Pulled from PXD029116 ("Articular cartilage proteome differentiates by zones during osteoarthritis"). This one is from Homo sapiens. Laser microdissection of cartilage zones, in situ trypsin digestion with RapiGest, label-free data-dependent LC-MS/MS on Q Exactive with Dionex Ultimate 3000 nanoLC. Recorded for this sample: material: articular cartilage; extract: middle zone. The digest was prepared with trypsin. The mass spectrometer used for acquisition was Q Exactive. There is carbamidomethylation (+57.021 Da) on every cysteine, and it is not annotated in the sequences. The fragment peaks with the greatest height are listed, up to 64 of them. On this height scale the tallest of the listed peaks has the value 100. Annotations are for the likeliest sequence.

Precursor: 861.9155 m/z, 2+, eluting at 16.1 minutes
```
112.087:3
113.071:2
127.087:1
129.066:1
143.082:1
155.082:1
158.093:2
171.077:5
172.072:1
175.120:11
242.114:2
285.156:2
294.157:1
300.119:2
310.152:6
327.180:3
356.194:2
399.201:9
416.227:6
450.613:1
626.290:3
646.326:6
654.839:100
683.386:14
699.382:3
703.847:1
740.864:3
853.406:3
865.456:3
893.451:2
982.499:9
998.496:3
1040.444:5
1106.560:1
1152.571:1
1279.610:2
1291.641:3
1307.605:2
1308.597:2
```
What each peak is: 175.12 (y1), 416.23 (y4), 683.39 (y7), 982.50 (y10), 654.84 (y13²⁺), 740.86 (y15²⁺), 129.07 (b2), 1040.44 (b11), 1307.61 (b14), 158.09 (y1-NH3), 399.20 (y4-NH3), 1291.64 (y13-NH3), 646.33 (y13-NH3²⁺), 1279.61 (a14), 853.41 (prec-NH3²⁺), 127.09 (internal PG-CO), 143.08 (internal P(ox)G-CO), 155.08 (internal PG), 171.08 (internal P(ox)G), 172.07 (internal NG), 242.11 (internal P(ox)GA), 300.12 (internal P(ox)GE), 327.18 (internal P(ox)GR), 626.29 (internal P(ox)GRP(ox)GE), 112.09 (imm(R-NH3)), 1308.60 (b14 13C)
Peptide: GANGDP(ox)GRP(ox)GEPGLP(ox)GAR
Confidence: 35%
Runners-up: n/a